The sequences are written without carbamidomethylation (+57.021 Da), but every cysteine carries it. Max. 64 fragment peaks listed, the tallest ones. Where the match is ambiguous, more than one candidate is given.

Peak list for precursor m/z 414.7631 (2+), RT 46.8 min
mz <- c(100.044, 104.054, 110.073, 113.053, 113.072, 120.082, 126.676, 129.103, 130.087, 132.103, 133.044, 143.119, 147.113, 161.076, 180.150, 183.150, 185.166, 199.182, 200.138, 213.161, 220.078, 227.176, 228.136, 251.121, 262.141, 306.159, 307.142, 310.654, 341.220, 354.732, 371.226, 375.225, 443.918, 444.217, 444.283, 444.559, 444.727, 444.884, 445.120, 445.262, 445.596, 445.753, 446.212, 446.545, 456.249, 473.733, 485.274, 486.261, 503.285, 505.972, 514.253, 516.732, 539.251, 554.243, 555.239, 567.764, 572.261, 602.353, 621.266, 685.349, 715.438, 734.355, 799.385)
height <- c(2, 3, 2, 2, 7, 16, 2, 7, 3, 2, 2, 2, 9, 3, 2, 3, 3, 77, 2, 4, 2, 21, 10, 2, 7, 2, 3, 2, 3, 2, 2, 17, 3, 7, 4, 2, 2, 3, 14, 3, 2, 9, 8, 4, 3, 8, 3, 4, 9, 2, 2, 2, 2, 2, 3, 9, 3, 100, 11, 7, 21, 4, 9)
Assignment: LIVQLDK - 99%
Modified residues: none; Chemical formula: C38H69N9O11; Calculated mass: 827.5117 Da; Mass error: -0.0 ppm; Intensity explained: 62%; Cleavages seen: 6 of 6; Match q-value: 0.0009; Source protein: Sodium-dependent phosphate transport protein 2B (SLC34A2, O95436); Order taken from the database: none
Peak annotations:
ion	m/z
y1-H2O	129.103
y1-NH3	130.087
y1	147.113
internal-IV-CO	185.166
a2	199.182
internal-VQ-CO	200.138
internal-IV	213.161
b2	227.176
internal-VQ	228.136
y2	262.141
internal-IVQ	341.220
y3	375.225
internal-VQLD	456.249
y4-H2O	485.274
y4-NH3	486.261
y4	503.285
y5	602.353
y6	715.438

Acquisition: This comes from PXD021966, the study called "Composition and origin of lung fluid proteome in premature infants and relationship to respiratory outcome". Organism: Homo sapiens. Sample details: material: tracheal aspirate; clinical group: intubated premature infant with lung injury. The sample was digested using trypsin. These are HCD spectra acquired on Q Exactive.